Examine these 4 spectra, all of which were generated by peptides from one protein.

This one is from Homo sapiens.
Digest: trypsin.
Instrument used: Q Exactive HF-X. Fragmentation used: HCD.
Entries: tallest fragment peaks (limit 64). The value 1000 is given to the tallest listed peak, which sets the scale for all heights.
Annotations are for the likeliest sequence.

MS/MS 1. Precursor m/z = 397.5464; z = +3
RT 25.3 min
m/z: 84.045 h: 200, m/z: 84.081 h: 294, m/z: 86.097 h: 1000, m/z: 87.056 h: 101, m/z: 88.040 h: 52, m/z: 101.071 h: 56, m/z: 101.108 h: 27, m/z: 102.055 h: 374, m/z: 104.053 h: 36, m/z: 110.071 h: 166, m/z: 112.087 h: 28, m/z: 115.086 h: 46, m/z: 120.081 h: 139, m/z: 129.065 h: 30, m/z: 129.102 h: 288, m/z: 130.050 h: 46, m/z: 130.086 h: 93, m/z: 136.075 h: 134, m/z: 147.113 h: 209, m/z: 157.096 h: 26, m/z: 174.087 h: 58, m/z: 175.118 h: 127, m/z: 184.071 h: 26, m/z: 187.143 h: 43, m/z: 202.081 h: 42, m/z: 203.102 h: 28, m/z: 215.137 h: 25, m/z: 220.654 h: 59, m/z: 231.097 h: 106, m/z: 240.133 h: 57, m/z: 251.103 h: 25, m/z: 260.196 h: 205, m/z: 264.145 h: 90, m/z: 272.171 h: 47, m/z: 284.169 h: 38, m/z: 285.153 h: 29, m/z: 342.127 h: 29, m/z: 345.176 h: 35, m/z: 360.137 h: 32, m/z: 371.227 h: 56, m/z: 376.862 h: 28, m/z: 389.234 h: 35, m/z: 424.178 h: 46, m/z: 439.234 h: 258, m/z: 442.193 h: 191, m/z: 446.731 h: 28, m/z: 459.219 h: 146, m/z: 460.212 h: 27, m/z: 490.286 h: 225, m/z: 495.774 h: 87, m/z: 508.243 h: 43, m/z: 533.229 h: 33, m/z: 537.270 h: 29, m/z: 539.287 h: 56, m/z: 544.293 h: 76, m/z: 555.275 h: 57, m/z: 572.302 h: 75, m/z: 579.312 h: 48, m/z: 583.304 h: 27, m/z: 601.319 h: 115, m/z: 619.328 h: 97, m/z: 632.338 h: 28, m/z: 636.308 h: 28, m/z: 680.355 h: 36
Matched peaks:
imm. L/I 86.097
imm. E 102.055
imm. K-NH3 84.081
y1-H2O 129.102
y4 490.286
y1 147.113
y2 260.196
imm. E-H2O 84.045
b4-NH3 442.193
b4 459.219
y5-H2O 601.319
internal ET 231.097
imm. N 87.056
y5 619.328
y1-NH3 130.086
b5 572.302
internal SN-CO 174.087
b2-H2O 240.133
b5-NH3 555.275
y3-H2O 371.227
internal SN 202.081
b3 345.176
y3 389.234
internal ETE 360.137
internal ETE-H2O 342.127
internal ET-CO 203.102
a1 101.108
internal SN-H2O 184.071
Best hit: KESNLETELK
Match probability: 0.99

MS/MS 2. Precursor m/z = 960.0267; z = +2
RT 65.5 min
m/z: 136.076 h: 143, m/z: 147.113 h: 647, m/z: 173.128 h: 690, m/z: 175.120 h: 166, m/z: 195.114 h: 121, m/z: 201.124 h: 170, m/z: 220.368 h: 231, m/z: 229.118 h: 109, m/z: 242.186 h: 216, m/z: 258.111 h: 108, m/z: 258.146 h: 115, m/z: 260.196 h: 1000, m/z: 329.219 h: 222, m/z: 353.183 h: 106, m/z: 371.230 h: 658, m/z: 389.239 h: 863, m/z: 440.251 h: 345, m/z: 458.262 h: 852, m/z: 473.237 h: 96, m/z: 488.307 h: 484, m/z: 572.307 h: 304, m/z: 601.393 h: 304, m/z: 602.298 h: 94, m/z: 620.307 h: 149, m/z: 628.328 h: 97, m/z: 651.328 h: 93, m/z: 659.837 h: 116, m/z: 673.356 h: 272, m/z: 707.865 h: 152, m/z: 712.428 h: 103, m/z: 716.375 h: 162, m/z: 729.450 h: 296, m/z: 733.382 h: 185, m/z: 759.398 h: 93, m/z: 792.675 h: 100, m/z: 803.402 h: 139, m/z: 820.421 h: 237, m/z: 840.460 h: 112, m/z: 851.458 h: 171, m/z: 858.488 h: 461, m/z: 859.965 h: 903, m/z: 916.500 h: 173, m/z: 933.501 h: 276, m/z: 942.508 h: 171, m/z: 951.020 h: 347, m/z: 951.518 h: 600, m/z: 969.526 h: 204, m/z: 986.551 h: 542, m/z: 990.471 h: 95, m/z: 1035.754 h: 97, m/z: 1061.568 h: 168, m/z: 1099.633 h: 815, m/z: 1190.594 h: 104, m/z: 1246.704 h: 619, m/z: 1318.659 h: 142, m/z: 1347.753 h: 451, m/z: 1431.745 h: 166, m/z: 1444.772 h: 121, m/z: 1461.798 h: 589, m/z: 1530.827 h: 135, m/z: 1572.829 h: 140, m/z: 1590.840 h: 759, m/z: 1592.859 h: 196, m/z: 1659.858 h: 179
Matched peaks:
y2 260.196
y14++ 859.965
y3 389.239
b4 458.262
y9 1099.633
y13 1590.840
a2 173.128
y3-H2O 371.230
y1 147.113
y10 1246.704
p-NH3++ 951.518
y12 1461.798
y8 986.551
y4 488.307
y7 858.488
y11 1347.753
p-H2O++ 951.020
b4-H2O 440.251
y5 601.393
b5 572.307
y6 729.450
b8 933.501
b6 673.356
b7 820.421
b3 329.219
y2-H2O 242.186
y8-NH3 969.526
b14 1659.858
y15++ 916.500
y14-NH3++ 851.458
b2 201.124
b9 1061.568
b12 1431.745
b12++ 716.375
b12-NH3++ 707.865
b11 1318.659
y13-H2O 1572.829
b7-NH3 803.402
b13 1530.827
y12-NH3 1444.772
b11++ 659.837
internal KE 258.146
internal VE 229.118
b10 1190.594
y6-NH3 712.428
internal KENT 473.237
b11-NH3++ 651.328
Best hit: SLKENTFLQEQLVELK
Match probability: 0.99

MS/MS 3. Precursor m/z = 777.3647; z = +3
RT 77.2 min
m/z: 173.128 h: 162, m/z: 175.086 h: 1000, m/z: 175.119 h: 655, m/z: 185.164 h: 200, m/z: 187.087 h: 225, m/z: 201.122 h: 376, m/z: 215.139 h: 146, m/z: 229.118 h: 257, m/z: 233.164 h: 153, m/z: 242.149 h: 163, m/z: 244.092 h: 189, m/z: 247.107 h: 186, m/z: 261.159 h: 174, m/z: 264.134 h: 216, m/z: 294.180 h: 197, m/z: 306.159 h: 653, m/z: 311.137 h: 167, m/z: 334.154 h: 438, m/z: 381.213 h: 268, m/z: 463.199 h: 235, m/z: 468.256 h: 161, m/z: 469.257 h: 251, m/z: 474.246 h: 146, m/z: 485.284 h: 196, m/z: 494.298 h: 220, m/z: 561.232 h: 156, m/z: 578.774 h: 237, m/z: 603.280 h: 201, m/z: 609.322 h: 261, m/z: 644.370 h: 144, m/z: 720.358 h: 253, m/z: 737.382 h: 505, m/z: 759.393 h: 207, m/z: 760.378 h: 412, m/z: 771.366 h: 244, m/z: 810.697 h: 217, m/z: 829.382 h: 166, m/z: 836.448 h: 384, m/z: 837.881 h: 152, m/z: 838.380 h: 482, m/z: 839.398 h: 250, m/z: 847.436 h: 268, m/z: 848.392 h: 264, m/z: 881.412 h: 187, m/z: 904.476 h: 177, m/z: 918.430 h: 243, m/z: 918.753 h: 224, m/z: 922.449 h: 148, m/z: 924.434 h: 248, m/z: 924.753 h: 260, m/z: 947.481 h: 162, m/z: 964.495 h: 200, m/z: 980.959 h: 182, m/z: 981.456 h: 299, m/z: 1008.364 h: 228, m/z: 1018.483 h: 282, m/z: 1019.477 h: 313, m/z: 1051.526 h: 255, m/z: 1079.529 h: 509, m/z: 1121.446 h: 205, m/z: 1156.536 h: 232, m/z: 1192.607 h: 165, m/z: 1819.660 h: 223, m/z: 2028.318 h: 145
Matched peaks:
y9 1079.529
y6 737.382
y13-H2O++ 760.378
y7 836.448
y3 381.213
y5 609.322
y6-NH3 720.358
p-H2O+++ 771.366
b8-NH3 1008.364
y4 494.298
a2 264.134
b9-NH3 1121.446
y8 964.495
y2 294.180
y10 1192.607
y8-NH3 947.481
b9-NH3++ 561.232
y8-NH3++ 474.246
Best hit: QYDEEKCELLDQVQDLSFK
Match probability: 0.99
Another precursor seems to contribute: FWEVISDEHGIDPTGTYHGDSDLQLDR/4 at m/z 776.36, with y1 175.119, b2 334.154, b3 463.199, y5 644.370, y6 759.393, y9 1018.483

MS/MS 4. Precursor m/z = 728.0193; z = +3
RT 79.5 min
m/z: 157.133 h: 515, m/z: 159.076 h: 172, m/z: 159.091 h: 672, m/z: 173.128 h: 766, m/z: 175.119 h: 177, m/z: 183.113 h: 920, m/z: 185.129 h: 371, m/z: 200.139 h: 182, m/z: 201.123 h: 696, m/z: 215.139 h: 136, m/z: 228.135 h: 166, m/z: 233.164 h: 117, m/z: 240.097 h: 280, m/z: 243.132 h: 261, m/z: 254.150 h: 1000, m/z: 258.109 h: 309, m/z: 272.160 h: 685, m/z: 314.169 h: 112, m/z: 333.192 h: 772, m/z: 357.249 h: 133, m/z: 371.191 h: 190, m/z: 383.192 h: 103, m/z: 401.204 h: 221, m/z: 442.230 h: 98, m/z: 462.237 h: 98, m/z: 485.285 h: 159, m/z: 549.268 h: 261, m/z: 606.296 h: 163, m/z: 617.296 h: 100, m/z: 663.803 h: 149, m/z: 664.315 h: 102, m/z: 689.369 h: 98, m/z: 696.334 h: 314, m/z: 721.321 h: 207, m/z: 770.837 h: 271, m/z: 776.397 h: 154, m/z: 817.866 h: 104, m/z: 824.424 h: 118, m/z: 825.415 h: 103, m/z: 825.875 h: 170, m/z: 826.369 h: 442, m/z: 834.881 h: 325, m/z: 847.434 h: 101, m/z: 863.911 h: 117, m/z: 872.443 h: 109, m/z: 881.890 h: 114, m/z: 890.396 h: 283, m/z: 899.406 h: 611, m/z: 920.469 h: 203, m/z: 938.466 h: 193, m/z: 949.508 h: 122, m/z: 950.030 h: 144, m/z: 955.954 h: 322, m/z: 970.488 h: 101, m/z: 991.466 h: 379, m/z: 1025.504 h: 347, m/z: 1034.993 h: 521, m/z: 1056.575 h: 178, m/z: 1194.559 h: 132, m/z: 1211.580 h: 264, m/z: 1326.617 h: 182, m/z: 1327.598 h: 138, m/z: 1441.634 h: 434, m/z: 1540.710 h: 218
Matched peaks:
b3-H2O 254.150
b2-H2O 183.113
y2 333.192
a2 173.128
b2 201.123
b3 272.160
imm. W 159.091
y14++ 899.406
y17++ 1034.993
internal AL-CO 157.133
y13-NH3++ 826.369
y11 1441.634
y16++ 991.466
internal AL 185.129
y8 1025.504
y13++ 834.881
y15++ 955.954
y5 696.334
internal EQ 258.109
y14-H2O++ 890.396
internal EQ-H2O 240.097
y9 1211.580
y4 549.268
internal LE 243.132
internal SALE 401.204
y12 1540.710
y11++ 721.321
y7-H2O 920.469
y7 938.466
internal LEQ 371.191
internal QV-CO 200.139
y10 1326.617
internal SA 159.076
y13-H2O++ 825.875
internal QV 228.135
y9++ 606.296
y10++ 663.803
internal LE-CO 215.139
y9-NH3 1194.559
y6 824.424
internal ALE 314.169
internal ALEQ 442.230
y3 462.237
Best hit: ISALEQVDDWSNKFSEWK
Match probability: 0.99

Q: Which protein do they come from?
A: Golgin subfamily A member 4 (GOLGA4, Q13439).